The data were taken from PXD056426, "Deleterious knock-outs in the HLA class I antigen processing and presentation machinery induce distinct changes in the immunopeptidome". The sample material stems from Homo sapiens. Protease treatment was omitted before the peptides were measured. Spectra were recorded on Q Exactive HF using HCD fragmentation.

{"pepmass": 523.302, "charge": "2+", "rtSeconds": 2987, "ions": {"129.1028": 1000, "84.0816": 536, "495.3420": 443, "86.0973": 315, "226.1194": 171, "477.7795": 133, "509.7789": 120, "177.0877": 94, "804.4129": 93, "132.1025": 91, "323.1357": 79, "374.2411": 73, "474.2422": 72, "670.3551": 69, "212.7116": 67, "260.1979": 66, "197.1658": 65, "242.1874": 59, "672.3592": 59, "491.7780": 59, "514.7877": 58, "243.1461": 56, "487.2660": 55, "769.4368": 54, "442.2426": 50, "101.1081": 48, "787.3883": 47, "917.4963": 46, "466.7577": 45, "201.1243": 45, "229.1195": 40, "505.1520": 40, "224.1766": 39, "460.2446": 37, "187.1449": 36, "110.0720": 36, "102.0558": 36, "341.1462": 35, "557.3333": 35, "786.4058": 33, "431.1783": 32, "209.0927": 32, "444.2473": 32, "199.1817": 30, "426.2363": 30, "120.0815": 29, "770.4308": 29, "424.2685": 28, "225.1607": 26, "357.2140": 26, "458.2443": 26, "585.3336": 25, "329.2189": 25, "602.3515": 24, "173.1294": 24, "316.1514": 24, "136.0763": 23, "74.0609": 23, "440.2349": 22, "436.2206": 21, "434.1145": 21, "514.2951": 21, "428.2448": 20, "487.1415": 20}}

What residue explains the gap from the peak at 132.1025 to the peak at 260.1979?
The residue mass of lysine (K) is 128.0950, which matches the gap of 128.0954.

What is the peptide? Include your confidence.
{"KLSDLDNKL": "secure"}

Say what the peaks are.
84.0816 -> imm K-NH3 | 86.0973 -> imm L/I | 101.1081 -> a1 | 132.1025 -> y1 | 224.1766 -> b2-H2O | 225.1607 -> b2-NH3 | 242.1874 -> b2 | 260.1979 -> y2 | 316.1514 -> internal LSD | 329.2189 -> b3 | 357.2140 -> y3-NH3 | 374.2411 -> y3 | 426.2363 -> b4-H2O | 431.1783 -> internal SDLD | 444.2473 -> b4 | 514.2951 -> precursor-H2O++ | 514.7877 -> precursor-NH3++ | 557.3333 -> b5 | 602.3515 -> y5 | 672.3592 -> b6 | 786.4058 -> b7 | 787.3883 -> y7-NH3 | 804.4129 -> y7 | 917.4963 -> y8

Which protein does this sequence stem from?
Dystonin (DST, Q03001), residues 4751 to 4759.

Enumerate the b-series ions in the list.
b2, b3, b4, b5, b6 and b7.